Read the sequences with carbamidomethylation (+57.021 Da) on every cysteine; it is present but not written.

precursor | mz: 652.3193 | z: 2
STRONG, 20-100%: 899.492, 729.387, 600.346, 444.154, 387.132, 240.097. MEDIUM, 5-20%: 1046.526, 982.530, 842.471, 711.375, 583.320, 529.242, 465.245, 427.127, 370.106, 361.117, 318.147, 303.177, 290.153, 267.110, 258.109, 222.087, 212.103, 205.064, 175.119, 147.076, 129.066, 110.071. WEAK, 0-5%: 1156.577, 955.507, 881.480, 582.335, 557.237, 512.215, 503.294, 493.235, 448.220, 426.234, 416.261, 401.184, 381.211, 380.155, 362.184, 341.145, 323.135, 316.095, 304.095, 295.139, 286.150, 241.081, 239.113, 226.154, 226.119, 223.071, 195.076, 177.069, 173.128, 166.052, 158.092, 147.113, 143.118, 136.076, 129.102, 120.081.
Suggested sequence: EQM[Oxidation]GIEPSLQR (confidence 99%)
Modified residues: oxidation on M3; Molecular formula: C53H90N16O20S; Explained intensity: 71%; Order not fixed by the main ion series: E1-Q2
Matched peaks: y1-NH3 (158.092); y1 (175.119); internal M[Oxidation]G-CO (177.069); internal M[Oxidation]G (205.064); b2-H2O (240.097); b2-NH3 (241.081); b2 (258.109); y2-NH3 (286.150); y2 (303.177); internal M[Oxidation]GI (318.147); b3-CH4SO (341.145); b3-H2O (387.132); y3 (416.261); internal PSLQ (426.234); b4-H2O (444.154); y4 (503.294); b5-H2O (557.237); y5-H2O (582.335); y5-NH3 (583.320); y5 (600.346); y6-H2O (711.375); y6 (729.387); y7 (842.471); y8-H2O (881.480); y8 (899.492); y9-CH4SO (982.530); y9 (1046.526); y10-H2O (1156.577)

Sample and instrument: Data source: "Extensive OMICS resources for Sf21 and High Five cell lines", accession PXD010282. The study's record names Spodoptera frugiperda and Trichoplusia ni. Conditions of this sample: strain: Sf21; material: cells; extract: tryptic peptides, high pH reversed-phase prefractionated; method: MaxQuant Andromeda peak list, HCD FTMS. Digested with trypsin. The software merged each recognised isotope cluster into one peak at charge 1.